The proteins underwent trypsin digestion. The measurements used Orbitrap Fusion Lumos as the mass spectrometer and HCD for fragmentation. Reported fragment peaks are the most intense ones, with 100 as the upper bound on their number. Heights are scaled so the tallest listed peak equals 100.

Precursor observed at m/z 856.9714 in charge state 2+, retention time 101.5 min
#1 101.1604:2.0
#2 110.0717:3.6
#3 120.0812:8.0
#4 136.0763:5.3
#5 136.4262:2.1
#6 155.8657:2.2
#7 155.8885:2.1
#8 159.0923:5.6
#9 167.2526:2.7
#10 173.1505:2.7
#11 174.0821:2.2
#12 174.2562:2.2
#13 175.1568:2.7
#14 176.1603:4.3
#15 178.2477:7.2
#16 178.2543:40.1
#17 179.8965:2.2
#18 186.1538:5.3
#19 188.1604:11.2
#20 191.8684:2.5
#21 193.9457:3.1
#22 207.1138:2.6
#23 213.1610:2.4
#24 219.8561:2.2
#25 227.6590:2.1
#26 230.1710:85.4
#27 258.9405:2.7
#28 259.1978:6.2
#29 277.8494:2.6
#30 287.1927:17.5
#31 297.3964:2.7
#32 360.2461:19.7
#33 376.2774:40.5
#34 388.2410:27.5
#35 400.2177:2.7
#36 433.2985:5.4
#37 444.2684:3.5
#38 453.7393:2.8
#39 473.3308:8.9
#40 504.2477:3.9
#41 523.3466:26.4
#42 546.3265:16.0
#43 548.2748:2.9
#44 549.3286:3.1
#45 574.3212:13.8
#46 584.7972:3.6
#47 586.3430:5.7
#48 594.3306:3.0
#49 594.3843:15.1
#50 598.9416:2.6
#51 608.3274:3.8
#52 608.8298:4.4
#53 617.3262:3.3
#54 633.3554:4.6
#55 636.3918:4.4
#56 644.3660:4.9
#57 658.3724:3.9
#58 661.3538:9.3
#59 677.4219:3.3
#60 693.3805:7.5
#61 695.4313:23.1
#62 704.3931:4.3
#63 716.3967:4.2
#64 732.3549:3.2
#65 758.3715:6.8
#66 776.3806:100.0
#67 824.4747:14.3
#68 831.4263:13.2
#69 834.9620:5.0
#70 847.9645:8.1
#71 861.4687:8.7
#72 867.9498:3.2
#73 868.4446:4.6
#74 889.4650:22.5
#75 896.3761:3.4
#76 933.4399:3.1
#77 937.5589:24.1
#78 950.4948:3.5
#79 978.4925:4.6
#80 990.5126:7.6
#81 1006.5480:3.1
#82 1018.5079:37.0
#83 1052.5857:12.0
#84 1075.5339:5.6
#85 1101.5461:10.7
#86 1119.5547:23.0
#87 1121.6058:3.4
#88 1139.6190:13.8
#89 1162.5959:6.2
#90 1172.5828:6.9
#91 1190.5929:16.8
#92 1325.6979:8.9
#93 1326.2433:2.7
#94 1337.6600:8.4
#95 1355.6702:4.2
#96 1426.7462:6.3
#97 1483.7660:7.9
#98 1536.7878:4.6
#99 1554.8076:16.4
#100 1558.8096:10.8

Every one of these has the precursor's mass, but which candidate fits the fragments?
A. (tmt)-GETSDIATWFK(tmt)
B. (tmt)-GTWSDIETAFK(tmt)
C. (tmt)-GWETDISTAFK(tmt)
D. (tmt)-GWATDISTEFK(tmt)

Option B, (tmt)-GTWSDIETAFK(tmt). The b and y ions that match come to 6 for A, 20 for B, 10 for C and 6 for D.

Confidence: 99%
Fragment matches:
376.2774	y1
523.3466	y2
594.3843	y3
695.4313	y4
824.4747	y5
937.5589	y6
1052.5857	y7
1139.6190	y8
1325.6979	y9
1426.7462	y10
287.1927	b1
388.2410	b2
574.3212	b3
661.3538	b4
776.3806	b5
889.4650	b6
1018.5079	b7
1119.5547	b8
1190.5929	b9
1337.6600	b10
677.4219	y4-H2O
1121.6058	y8-H2O
758.3715	b5-H2O
1101.5461	b8-H2O
1172.5828	b9-H2O
259.1978	a1
360.2461	a2
546.3265	a3
633.3554	a4
861.4687	a6
990.5126	a7
1162.5959	a9
847.9645	p-H2O(2+)
120.0812	Imm-F
159.0923	Imm-W
230.1710	tag ion